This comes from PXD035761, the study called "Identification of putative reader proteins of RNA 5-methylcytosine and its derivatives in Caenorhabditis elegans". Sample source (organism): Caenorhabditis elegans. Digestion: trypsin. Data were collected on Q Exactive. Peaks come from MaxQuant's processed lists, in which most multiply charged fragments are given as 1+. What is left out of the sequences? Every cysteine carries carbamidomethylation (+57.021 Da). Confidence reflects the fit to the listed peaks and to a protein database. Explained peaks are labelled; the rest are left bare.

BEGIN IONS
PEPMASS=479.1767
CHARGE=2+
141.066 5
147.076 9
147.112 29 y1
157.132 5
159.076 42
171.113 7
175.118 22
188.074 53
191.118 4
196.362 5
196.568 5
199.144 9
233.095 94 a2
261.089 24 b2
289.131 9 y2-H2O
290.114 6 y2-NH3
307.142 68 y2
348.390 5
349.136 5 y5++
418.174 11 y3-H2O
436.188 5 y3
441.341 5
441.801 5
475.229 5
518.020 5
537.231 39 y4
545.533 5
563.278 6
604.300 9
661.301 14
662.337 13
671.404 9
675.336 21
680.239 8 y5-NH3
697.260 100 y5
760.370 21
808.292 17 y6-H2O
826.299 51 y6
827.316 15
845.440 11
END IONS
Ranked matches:
- MECTECK - almost certain, 99%
Monoisotopic mass: 956.3402 Da; Error: -1.4 ppm; Intensity explained: 60%; Backbone bonds with an ion: 6 of 6; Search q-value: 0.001; From protein: Large ribosomal subunit protein eL42 (rpl-36A, P48166); Location: 71-77; Organism: Caenorhabditis elegans; Neutral mass: 956.339 Da; Order not shown by the fragments: none